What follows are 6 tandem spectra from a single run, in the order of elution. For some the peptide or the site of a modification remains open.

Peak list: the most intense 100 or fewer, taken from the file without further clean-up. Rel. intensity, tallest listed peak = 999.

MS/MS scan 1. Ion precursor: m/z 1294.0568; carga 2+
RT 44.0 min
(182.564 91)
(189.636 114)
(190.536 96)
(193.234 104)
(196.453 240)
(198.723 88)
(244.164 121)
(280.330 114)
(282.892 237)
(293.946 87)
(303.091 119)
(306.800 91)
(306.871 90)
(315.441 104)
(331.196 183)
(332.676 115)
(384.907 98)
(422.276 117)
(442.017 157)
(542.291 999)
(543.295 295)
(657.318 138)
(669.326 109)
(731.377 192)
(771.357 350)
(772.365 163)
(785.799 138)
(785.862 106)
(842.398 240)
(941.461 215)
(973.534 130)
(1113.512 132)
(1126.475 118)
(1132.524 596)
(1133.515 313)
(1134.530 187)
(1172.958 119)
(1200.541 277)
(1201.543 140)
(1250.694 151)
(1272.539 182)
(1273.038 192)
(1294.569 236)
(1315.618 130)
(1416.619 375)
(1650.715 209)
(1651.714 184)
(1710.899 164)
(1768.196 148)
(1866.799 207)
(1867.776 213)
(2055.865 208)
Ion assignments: 244.164 = y2 +PK | 331.196 = y3 +S | 542.291 = y5 +PN | 657.318 = y6 +D | 771.357 = y8 +GG | 842.398 = y9 +A | 941.461 = y10 +V | 1113.512 = y12 +GD | 1200.541 = y13 +S | 1416.619 = y15 +SE | 1650.715 = y17 +SF | 1866.799 = y19 +SE | 543.295 = y5 M+1 | 772.365 = y8 M+1 | 1201.543 = y13 M+1 | 1651.714 = y17 M+1
Peptide matches:
1. SSSRN[Deamidated]STSESFSESGDVAGGDPNSPK, 70%
2. SSSRNSTSESFSESGDVAGGDPNSPK as its M+1 isotope, 15%
Source protein: Programmed cell death protein 4 (pdcd4a, A0A671X7B3) | Precursor neutral mass: 2586.099 Da

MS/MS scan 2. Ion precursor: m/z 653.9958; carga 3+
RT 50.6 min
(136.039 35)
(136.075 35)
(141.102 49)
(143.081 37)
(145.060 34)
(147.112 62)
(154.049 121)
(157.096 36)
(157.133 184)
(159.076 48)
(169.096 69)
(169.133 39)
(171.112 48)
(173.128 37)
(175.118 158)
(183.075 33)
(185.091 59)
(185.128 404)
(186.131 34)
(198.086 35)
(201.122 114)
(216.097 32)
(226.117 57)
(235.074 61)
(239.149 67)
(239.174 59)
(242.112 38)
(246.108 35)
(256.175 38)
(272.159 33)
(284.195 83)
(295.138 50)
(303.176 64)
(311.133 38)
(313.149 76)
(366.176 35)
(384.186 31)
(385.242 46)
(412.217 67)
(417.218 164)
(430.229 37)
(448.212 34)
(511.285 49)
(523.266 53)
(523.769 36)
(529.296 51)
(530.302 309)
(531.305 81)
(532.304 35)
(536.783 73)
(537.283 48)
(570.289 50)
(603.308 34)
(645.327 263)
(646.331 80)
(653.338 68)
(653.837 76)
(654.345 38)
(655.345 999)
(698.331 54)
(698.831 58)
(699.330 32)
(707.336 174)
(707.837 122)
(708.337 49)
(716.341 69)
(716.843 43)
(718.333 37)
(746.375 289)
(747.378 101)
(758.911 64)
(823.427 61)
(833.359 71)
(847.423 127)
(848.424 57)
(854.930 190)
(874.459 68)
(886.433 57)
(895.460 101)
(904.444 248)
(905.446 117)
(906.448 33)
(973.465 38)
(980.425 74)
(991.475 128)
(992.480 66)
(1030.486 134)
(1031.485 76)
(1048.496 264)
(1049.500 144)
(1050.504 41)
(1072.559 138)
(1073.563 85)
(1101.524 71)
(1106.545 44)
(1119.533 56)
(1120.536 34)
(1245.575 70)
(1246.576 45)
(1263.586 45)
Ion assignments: 175.118 = y1 +R | 303.176 = y2 +Q | 417.218 = y3 +N | 530.302 = y4 +L | 645.327 = y5 +D | 746.375 = y6 +T | 847.423 = y7 +T | 904.444 = y8 +G | 991.475 = y9 +S | 1048.496 = y10 +G | 1119.533 = y11 +A | 1263.586 = y13 +GS | 716.341 = y15 2+ +PA | 185.128 = b2 +LA | 284.195 = b3 +V | 385.242 = b4 +T | 529.296 = b6 +GS | 886.433 = y8-H2O | 973.465 = y9-H2O | 1030.486 = y10-H2O | 1101.524 = y11-H2O | 1245.575 = y13-H2O | 707.336 = y15-H2O 2+ | 511.285 = b6-H2O | 823.427 = b10-H2O | 157.133 = a2 | 141.102 = PA-CO internal | 145.060 = GS internal | 157.096 = SP-CO internal | 159.076 = TG internal | 169.096 = PA internal | 171.112 = AV internal | 173.128 = VT-CO internal | 185.091 = SP internal | 198.086 = AGS-H2O internal | 201.122 = VT internal | 216.097 = AGS internal | 226.117 = PAG internal | 242.112 = GSP internal | 246.108 = TGS internal | 272.159 = AVT internal | 313.149 = GSPA internal | 384.186 = PAGSA internal | 186.131 = b2 M+1 | 531.305 = y4 M+1 | 532.304 = y4 M+2 | 646.331 = y5 M+1 | 707.837 = y15-H2O 2+ M+1 | 708.337 = y15-H2O 2+ M+2 | 716.843 = y15 2+ M+1 | 747.378 = y6 M+1 | 848.424 = y7 M+1 | 905.446 = y8 M+1 | 906.448 = y8 M+2 | 992.480 = y9 M+1 | 1031.485 = y10-H2O M+1 | 1049.500 = y10 M+1 | 1050.504 = y10 M+2 | 1120.536 = y11 M+1 | 1246.576 = y13-H2O M+1
Peptide matches:
1. LAVTGSPAGSAGSGTTDLNQR, 99%
Chemical formula: C79H134N26O32 | Calculated mass: 1958.9657 Da | Cleavages seen: 16 of 20 | Source protein: Glutaredoxin 3 (GLRX3, A0A671W679) | Precursor neutral mass: 1958.966 Da

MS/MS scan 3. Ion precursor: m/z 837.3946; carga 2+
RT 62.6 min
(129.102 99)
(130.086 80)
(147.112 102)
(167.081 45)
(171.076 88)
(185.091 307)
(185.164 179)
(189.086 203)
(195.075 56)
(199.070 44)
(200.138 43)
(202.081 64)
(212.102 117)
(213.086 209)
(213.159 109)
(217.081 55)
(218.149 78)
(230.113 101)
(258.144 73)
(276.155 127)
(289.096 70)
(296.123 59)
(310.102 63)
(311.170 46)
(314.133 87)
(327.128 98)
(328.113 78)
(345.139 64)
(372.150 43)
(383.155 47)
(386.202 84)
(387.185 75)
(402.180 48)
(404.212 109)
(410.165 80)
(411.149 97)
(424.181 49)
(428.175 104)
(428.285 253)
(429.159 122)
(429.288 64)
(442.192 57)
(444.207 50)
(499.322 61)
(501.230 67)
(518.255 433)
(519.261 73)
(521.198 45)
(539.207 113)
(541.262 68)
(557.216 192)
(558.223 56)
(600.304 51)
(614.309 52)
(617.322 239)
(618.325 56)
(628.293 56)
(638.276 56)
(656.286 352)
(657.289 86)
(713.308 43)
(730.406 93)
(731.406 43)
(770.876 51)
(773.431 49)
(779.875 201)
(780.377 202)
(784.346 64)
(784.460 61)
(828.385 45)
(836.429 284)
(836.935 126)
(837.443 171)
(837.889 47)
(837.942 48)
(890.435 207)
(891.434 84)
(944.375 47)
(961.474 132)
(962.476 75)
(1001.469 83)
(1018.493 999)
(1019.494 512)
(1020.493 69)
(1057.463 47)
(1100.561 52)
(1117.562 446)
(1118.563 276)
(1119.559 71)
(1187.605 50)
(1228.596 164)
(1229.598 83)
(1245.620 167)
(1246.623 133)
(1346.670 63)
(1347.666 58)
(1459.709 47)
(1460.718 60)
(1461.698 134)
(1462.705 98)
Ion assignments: 147.112 = y1 +K | 276.155 = y2 +E | 404.212 = y3 +Q | 518.255 = y4 +N | 617.322 = y5 +V | 730.406 = y6 +I | 890.435 = y7 +C[Carbamidomethyl] | 961.474 = y8 +A | 1018.493 = y9 +G | 1117.562 = y10 +V | 1245.620 = y11 +Q | 1346.670 = y12 +T | 1461.698 = y13 +N[Deamidated] | 779.875 = y14 2+ +P | 213.086 = b2 +DP | 328.113 = b3 +N[Deamidated] | 429.159 = b4 +T | 557.216 = b5 +Q | 656.286 = b6 +V | 713.308 = b7 +G | 784.346 = b8 +A | 944.375 = b9 +C[Carbamidomethyl] | 1057.463 = b10 +I | 129.102 = y1-H2O | 130.086 = y1-NH3 | 258.144 = y2-H2O | 386.202 = y3-H2O | 387.185 = y3-NH3 | 501.230 = y4-NH3 | 1001.469 = y9-NH3 | 1228.596 = y11-NH3 | 614.309 = y11-H2O 2+ | 770.876 = y14-H2O 2+ | 195.075 = b2-H2O | 310.102 = b3-H2O | 411.149 = b4-H2O | 539.207 = b5-H2O | 638.276 = b6-H2O | 185.091 = a2 | 628.293 = a6 | 828.385 = parent-H2O 2+ | 185.164 = IV-CO internal | 189.086 = N[Deamidated]T-CO internal | 199.070 = N[Deamidated]T-H2O internal | 212.102 = TQ-H2O internal | 213.159 = IV internal | 217.081 = N[Deamidated]T internal | 230.113 = TQ internal | 289.096 = GAC[Carbamidomethyl] internal | 296.123 = PN[Deamidated]T-H2O internal | 314.133 = PN[Deamidated]T internal | 327.128 = N[Deamidated]TQ-H2O internal | 345.139 = N[Deamidated]TQ internal | 372.150 = NQE internal | 402.180 = GAC[Carbamidomethyl]I internal | 442.192 = PN[Deamidated]TQ internal | 444.207 = N[Deamidated]TQV internal | 541.262 = PN[Deamidated]TQV internal | 519.261 = y4 M+1 | 558.223 = b5 M+1 | 618.325 = y5 M+1 | 657.289 = b6 M+1 | 731.406 = y6 M+1 | 780.377 = y14 2+ M+1 | 891.434 = y7 M+1 | 962.476 = y8 M+1 | 1019.494 = y9 M+1 | 1020.493 = y9 M+2 | 1118.563 = y10 M+1 | 1119.559 = y10 M+2 | 1229.598 = y11-NH3 M+1 | 1246.623 = y11 M+1 | 1347.666 = y12 M+1 | 1462.705 = y13 M+1
Peptide matches:
1. DPN[Deamidated]TQVGAC[Carbamidomethyl]IVNQEK, 98%
Chemical formula: C68H112N20O27S | Calculated mass: 1672.7727 Da | Cleavages seen: 14 of 14 | Precursor neutral mass: 1672.775 Da

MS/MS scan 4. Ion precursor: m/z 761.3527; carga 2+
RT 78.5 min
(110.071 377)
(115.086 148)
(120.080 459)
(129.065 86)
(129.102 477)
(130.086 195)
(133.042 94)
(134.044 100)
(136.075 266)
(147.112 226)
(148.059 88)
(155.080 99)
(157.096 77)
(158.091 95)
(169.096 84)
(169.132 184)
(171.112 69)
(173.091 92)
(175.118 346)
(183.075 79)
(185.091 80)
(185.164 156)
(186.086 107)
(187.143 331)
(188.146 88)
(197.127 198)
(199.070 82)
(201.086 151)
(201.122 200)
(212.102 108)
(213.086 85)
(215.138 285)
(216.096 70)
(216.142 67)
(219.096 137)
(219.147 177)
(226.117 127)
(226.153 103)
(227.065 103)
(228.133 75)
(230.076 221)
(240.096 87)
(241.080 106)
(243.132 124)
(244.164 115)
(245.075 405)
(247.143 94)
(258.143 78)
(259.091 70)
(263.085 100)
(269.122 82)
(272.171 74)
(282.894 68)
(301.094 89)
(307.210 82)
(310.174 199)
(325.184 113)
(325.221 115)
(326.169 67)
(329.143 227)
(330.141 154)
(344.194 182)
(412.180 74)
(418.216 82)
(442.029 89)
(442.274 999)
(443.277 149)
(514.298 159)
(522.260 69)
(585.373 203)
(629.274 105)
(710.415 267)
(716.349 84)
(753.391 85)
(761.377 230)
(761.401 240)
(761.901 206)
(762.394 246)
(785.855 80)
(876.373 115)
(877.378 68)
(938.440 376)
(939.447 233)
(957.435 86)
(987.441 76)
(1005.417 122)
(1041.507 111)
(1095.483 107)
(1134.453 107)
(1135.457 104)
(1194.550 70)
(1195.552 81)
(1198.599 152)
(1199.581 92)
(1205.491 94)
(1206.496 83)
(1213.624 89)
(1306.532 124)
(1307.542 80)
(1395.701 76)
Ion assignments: 175.118 = y1 +R | 418.216 = y3 +WG | 876.373 = y7 | 1005.417 = y8 +E | 1134.453 = y9 +E | 1205.491 = y10 +A | 1306.532 = y11 +T | 215.138 = b2 +TL | 716.349 = b7 | 158.091 = y1-NH3 | 197.127 = b2-H2O | 187.143 = a2 | 188.146 = a2 M+1 | 216.142 = b2 M+1 | 877.378 = y7 M+1 | 1135.457 = y9 M+1 | 1206.496 = y10 M+1 | 1307.542 = y11 M+1
Peptide matches:
1. TLTAEEAEEEWGR as its M+1 isotope, 90%
Chemical formula: C64H97N17O26 | Calculated mass: 1519.6791 Da | Cleavages seen: 8 of 12 | Source protein: Transcription initiation factor IIF subunit alpha (GTF2F1, A0A671UYA9) | Precursor neutral mass: 1520.691 Da (M+1 peak)

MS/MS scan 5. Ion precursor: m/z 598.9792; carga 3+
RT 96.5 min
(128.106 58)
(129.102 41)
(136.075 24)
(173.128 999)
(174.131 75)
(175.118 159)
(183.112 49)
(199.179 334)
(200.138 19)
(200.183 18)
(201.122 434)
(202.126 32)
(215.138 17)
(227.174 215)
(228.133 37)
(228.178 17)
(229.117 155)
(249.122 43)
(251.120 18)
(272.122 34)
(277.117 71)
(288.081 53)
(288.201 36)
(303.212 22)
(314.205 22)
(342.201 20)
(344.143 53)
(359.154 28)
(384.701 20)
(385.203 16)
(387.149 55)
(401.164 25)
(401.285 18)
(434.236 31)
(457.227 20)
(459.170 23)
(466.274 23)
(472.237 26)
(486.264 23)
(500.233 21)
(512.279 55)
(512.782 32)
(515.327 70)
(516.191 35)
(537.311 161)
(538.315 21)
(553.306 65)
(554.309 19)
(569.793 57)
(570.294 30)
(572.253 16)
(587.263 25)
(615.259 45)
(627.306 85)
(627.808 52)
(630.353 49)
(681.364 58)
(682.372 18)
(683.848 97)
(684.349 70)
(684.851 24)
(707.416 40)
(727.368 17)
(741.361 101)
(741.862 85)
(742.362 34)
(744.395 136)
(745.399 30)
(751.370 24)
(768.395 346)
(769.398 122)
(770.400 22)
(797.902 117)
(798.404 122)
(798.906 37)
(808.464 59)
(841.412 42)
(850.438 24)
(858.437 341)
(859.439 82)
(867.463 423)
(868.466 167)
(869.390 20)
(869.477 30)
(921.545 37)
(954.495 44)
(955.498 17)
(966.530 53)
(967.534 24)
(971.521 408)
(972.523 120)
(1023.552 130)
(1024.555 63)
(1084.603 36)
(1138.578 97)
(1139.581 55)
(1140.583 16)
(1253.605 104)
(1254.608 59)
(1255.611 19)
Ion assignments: 175.118 = y1 +R | 303.212 = y2 +K | 466.274 = y3 +Y | 553.306 = y4 +S | 681.364 = y5 +Q | 768.395 = y6 +S | 384.701 = y6 2+ | 867.463 = y7 +V | 434.236 = y7 2+ | 966.530 = y8 +V | 1023.552 = y9 +G | 512.279 = y9 2+ | 1138.578 = y10 +D | 569.793 = y10 2+ | 1253.605 = y11 +D | 627.306 = y11 2+ | 683.848 = y12 2+ +L | 741.361 = y13 2+ +D | 797.902 = y14 2+ +L | 201.122 = b2 +SI | 314.205 = b3 +L | 751.370 = y6-NH3 | 850.438 = y7-NH3 | 183.112 = b2-H2O | 173.128 = a2 | 199.179 = IL-CO internal | 227.174 = IL internal | 229.117 = LD internal | 272.122 = DGV internal | 288.081 = DDG internal | 342.201 = ILD internal | 344.143 = DLD internal | 387.149 = DDGV internal | 401.164 = LDDG internal | 457.227 = LDLD internal | 459.170 = DLDD internal | 136.075 = imm Y | 174.131 = a2 M+1 | 200.183 = IL-CO internal M+1 | 202.126 = b2 M+1 | 228.178 = IL internal M+1 | 385.203 = y6 2+ M+1 | 512.782 = y9 2+ M+1 | 554.309 = y4 M+1 | 570.294 = y10 2+ M+1 | 627.808 = y11 2+ M+1 | 682.372 = y5 M+1 | 684.349 = y12 2+ M+1 | 684.851 = y12 2+ M+2 | 741.862 = y13 2+ M+1 | 742.362 = y13 2+ M+2 | 769.398 = y6 M+1 | 770.400 = y6 M+2 | 798.404 = y14 2+ M+1 | 798.906 = y14 2+ M+2 | 868.466 = y7 M+1 | 967.534 = y8 M+1 | 1024.555 = y9 M+1 | 1139.581 = y10 M+1 | 1140.583 = y10 M+2 | 1254.608 = y11 M+1 | 1255.611 = y11 M+2
Peptide matches:
1. SILDLDDGVVSQSYKR, 75%
2. other, 25%
Precursor neutral mass: 1793.916 Da

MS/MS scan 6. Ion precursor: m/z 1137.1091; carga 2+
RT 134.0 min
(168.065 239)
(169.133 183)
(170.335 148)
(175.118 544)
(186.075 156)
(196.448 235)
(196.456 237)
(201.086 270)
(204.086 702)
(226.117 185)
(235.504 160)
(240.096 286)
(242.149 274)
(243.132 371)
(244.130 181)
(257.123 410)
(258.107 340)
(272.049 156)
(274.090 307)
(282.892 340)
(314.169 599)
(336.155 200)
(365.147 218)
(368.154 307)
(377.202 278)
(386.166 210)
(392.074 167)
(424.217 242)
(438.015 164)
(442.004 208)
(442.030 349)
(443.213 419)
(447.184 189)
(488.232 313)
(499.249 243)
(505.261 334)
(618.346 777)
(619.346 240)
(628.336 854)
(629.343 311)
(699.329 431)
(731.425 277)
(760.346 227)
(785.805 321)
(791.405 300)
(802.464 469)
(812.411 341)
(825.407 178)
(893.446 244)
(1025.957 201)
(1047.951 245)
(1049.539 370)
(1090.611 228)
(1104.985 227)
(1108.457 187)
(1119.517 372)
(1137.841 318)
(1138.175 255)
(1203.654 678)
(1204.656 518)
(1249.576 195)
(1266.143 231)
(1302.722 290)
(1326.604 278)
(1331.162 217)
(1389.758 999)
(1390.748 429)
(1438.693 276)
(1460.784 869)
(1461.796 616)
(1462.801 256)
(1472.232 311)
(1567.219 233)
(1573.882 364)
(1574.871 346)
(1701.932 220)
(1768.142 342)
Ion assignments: 377.202 = y3 +TEK | 505.261 = y4 +Q | 618.346 = y5 +L | 731.425 = y6 +I | 802.464 = y7 +A | 1203.654 = y11 | 1302.722 = y12 +V | 1389.758 = y13 +S | 1460.784 = y14 +A | 1573.882 = y15 +L | 1701.932 = y16 +Q | 201.086 = b2 +AE | 314.169 = b3 +L | 443.213 = b4 +E | 699.329 = b6 +QQ | 812.411 = b7 +L | 488.232 = y4-NH3 | 368.154 = EQQ-H2O internal | 386.166 = EQQ internal | 499.249 = LEQQ internal | 619.346 = y5 M+1 | 1204.656 = y11 M+1 | 1461.796 = y14 M+1 | 1462.801 = y14 M+2
Peptide matches:
1. AELEQQLASVNSTVAILQTEK as its M+1 isotope, 99%
Chemical formula: C97H166N26O36 | Calculated mass: 2271.1958 Da | Cleavages seen: 14 of 20 | Source protein: General vesicular transport factor p115 (USO1, A0A671WUZ8) | Precursor neutral mass: 2272.204 Da (M+1 peak)

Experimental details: Sample from Sparus aurata. Experimental condition: material: skin mucus; treatment: hypoxia. The peptides come from proteins digested with trypsin. Tandem mass spectra were obtained on Q Exactive.